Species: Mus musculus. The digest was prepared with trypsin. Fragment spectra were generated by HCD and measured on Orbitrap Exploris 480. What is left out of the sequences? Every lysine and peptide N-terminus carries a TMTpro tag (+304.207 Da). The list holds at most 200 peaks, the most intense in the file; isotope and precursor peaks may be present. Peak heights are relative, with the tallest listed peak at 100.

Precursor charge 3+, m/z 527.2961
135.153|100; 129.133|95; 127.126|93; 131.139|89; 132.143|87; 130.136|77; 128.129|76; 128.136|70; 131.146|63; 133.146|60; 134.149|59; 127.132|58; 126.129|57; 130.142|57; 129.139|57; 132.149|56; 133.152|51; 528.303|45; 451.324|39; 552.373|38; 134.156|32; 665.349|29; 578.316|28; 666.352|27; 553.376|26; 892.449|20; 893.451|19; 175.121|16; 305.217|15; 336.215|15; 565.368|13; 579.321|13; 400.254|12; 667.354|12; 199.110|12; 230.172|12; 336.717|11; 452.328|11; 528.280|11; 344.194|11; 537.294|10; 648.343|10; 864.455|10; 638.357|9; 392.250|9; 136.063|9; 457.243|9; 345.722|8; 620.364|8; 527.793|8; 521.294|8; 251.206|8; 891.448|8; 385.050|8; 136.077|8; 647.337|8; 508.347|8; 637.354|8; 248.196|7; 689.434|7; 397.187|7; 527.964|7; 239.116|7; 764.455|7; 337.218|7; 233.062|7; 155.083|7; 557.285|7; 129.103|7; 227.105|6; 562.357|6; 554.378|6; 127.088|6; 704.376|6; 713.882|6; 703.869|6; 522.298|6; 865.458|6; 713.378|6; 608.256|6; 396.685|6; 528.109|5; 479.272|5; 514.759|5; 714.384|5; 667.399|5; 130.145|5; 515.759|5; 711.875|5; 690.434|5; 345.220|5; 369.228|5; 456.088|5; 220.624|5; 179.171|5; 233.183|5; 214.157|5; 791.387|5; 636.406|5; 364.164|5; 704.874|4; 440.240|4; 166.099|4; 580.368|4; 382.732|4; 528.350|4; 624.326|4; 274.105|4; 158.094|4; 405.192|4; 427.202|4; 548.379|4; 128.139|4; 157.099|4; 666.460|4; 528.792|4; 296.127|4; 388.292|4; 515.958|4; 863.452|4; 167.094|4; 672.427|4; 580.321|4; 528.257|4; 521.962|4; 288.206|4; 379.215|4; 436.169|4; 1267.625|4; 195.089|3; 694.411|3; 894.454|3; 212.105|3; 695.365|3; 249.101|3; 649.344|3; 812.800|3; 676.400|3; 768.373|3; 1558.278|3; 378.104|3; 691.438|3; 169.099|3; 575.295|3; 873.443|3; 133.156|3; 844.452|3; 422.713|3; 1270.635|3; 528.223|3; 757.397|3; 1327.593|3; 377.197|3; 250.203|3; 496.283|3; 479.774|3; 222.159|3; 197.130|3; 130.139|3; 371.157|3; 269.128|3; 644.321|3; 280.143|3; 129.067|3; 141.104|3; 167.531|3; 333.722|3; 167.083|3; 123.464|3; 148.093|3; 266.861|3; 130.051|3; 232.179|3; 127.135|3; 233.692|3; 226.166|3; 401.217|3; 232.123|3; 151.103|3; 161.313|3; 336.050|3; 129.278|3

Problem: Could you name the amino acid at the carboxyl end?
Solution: K, lysine.

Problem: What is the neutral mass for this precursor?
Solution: The calculation (m/z − 1.00728) × 3 returns 1578.866 Da.

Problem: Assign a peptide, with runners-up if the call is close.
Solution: SEGSPEHTK (prob. 99%)

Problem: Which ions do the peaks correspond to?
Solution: 126.129 = tag reporter, 127.126 = tag reporter, 127.132 = tag reporter, 127.135 = tag reporter, 128.129 = tag reporter, 128.136 = tag reporter, 128.139 = tag reporter, 129.133 = tag reporter, 129.139 = tag reporter, 130.136 = tag reporter, 130.139 = tag reporter, 130.142 = tag reporter, 130.145 = tag reporter, 131.139 = tag reporter, 131.146 = tag reporter, 132.143 = tag reporter, 132.149 = tag reporter, 133.146 = tag reporter, 133.152 = tag reporter, 133.156 = tag reporter, 134.149 = tag reporter, 134.156 = tag reporter, 135.153 = tag reporter, 226.166 = y1++, 274.105 = internal EGS, 305.217 = intact tag, 336.215 = y3-H2O++, 336.717 = y3-H2O++ 13C, 337.218 = y3-H2O++ 13C2, 345.220 = y3++, 364.164 = internal PEH, 371.157 = internal EGSP, 392.250 = b1, 451.324 = y1, 452.328 = y1 13C, 514.759 = b7++, 521.294 = b2, 552.373 = y2, 553.376 = y2 13C, 554.378 = y2 13C2, 578.316 = b3, 579.321 = b3 13C, 580.321 = b3 13C2, 637.354 = a4, 647.337 = b4-H2O, 665.349 = b4, 689.434 = y3, 690.434 = y3 13C, 691.438 = y3 13C2, 863.452 = a6, 873.443 = b6-H2O, 891.448 = b6

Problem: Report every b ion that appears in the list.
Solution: b1, b2, b3, b4, b6 and b7.

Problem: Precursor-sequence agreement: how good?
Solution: The mass error is +10.5 ppm, as the calculated m/z is 527.2906.

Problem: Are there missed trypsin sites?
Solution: No.

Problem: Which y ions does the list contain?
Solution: y1, y2 and y3.